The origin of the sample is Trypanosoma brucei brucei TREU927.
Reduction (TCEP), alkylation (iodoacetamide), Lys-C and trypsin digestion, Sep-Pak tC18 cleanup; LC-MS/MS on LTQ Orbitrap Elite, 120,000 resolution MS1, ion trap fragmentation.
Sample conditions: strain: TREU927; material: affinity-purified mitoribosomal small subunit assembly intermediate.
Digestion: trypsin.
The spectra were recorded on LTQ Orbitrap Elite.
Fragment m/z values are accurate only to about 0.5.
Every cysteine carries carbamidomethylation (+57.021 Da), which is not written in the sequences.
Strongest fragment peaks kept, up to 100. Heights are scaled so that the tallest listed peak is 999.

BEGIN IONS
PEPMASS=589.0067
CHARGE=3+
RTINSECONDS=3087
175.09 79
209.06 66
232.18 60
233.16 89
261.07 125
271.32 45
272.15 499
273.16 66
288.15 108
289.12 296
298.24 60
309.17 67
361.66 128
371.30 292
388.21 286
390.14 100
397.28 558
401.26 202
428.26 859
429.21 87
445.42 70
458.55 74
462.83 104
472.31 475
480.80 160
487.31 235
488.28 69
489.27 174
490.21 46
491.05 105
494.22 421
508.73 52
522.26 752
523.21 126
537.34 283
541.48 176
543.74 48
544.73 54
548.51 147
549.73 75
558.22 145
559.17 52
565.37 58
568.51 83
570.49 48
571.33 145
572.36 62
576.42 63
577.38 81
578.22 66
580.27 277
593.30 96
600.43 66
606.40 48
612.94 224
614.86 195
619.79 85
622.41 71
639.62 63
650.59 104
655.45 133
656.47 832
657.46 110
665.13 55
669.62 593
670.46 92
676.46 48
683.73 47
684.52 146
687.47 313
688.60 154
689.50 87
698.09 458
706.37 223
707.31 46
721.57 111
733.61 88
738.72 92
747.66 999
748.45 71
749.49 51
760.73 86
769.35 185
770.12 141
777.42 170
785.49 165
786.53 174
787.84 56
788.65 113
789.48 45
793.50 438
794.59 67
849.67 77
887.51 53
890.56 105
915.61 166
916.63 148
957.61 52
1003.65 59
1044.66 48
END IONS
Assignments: y1 +R at 175.09, y2 +P at 272.15, y3 +V at 371.30, y4 +G at 428.26, y5 +L at 541.48, y5++ at 271.32, y7 +DE at 785.49, y9 +QM at 1044.66, y10++ +A at 558.22, y11++ +L at 614.86, y14++ +PLV at 769.35, b5 at 537.34, b6 +L at 650.59, b7 +A at 721.57, b8 +Q at 849.67, b9++ +M at 491.05, b10++ +D at 548.51, b11++ +E at 612.94, b12++ +L at 669.62, b13++ +G at 698.09, b14++ +V at 747.66, y4 isotope at 429.21
Putative IDs:
1. KVPLVLAQMDELGVPR, confident
Theoretical neutral mass: 1763.9968 Da; Explained intensity: 35%; Cleavages seen: 12 of 15; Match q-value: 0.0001; From protein: Pentacotripeptide-repeat region of PRORP domain-containing protein (Tb03.5L5.360, Q580V1); Taxon: Trypanosoma brucei; Observed mass: 1763.998 Da